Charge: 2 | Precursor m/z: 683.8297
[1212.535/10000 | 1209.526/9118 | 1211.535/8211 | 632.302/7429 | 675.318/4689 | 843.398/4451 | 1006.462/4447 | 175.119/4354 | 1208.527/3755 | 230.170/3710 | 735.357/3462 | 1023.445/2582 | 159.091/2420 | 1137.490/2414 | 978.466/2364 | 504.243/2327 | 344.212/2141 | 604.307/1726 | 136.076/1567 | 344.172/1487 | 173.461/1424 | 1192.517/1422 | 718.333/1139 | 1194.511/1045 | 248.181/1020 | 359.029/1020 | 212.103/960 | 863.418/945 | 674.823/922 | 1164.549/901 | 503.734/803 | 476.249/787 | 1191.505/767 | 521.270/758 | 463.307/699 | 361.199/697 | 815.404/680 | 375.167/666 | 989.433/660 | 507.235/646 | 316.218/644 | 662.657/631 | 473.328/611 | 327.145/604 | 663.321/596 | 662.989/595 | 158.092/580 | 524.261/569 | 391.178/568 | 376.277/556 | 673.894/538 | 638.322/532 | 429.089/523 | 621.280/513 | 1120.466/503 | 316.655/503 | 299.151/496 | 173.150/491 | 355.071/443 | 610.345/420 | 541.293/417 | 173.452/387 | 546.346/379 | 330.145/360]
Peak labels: y1 +R 175.119, y2 +W 361.199, y3 +Y 524.261, y5 +PN 735.357, y6 +Q 863.418, y7 +C(+57.02) 1023.445, b1 +(+229.16)-N 344.212, b2 +C(+57.02) 504.243, b3 +Q 632.302, b5 +PN 843.398, b6 +Y 1006.462, y1-NH3 158.092, y2-NH3 344.172, y3-NH3 507.235, y4-NH3 621.280, y5-NH3 718.333, b6-NH3 989.433, a1 316.218, a2 476.249, a3 604.307, a5 815.404, a6 978.466, prec-H2O^2 674.823, prec-NH3^2 675.318, internal PN 212.103, internal PNY 375.167, immonium Y 136.076, immonium W 159.091, whole tag 230.170
Suggested sequence: (+229.16)-NC(+57.02)QPNYWR, probability 0.99
Mods: a TMT 6/10/11-plex tag on the N-terminus and carbamidomethylation on C2 | Monoisotopic mass: 1365.6451 Da | Error: -0.2 ppm | Intensity explained: 53% | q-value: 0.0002 | Protein match: N(4)-(beta-N-acetylglucosaminyl)-L-asparaginase (AGA, P20933) | Residues: 162-169 | Protein's organism: Homo sapiens | Observed mass: 1365.645 Da | Order taken from the database: P4-N5

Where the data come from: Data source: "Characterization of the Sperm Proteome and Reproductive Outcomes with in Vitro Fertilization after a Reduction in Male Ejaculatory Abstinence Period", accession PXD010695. Organism(s): Homo sapiens. The sample: material: sperm from semen; clinical group: normal. The digestion used trypsin. Fragmentation was carried out by HCD, with Orbitrap Fusion as the instrument.